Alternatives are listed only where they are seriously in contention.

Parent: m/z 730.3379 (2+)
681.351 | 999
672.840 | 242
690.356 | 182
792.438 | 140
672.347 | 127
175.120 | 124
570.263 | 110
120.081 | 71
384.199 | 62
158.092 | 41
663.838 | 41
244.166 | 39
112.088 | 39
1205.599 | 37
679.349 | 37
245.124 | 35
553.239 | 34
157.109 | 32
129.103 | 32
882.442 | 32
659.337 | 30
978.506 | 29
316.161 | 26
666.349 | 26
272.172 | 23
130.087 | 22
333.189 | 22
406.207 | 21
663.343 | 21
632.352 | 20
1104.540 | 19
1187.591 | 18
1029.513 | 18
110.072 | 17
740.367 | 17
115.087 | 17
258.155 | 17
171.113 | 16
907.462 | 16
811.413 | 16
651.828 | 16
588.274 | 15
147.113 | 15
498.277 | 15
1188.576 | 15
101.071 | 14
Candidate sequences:
1) RTGS[+79.9663]ADIGAAFASR (confidence 90%)
2) RT[+79.9663]GSADIGAAFASR (confidence 10%)
Molecular formula: C57H95N20O23P
Calculated mass: 1458.6617 Da
Precursor error: -0.3 ppm
Share of listed intensity explained: 67%
Backbone bonds with an ion: 7 of 13
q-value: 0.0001
Protein's organism: Neurospora crassa
Neutral mass: 1458.661 Da
Labelled peaks, taking the likeliest candidate:
* 175.120 = y1 +R
* 333.189 = y3 +AS
* 679.349 = y7
* 792.438 = y8 +I
* 907.462 = y9 +D
* 978.506 = y10 +A
* 258.155 = b2 +RT
* 157.109 = y1-H2O
* 158.092 = y1-NH3
* 245.124 = y2-NH3
* 316.161 = y3-NH3
* 1104.540 = y12-H3PO4
* 1205.599 = y13-H3PO4
* 384.199 = b4-H3PO4
* 570.263 = b6-H3PO4
* 740.367 = b8-H3PO4
* 811.413 = b9-H3PO4
* 406.207 = b9-H3PO4 2+
* 882.442 = b10-H3PO4
* 1029.513 = b11-H3PO4
* 1187.591 = b13-H3PO4
* 681.351 = p-H3PO4 2+
* 171.113 = IG internal
* 112.088 = imm R-NH3
* 120.081 = imm F

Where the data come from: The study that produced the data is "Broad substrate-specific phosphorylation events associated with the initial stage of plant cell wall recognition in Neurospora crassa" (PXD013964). The sample was prepared from Neurospora crassa. Sample conditions: strain: FGSC 2489; genotype: wild type; medium: Vogel's salts, pre-grown on 2% sucrose; treatment: D-glucose; dose: 2 mM; time: 2 minute; extract: IMAC phosphopeptide enrichment. Protease used: trypsin. Source instrument: Q Exactive.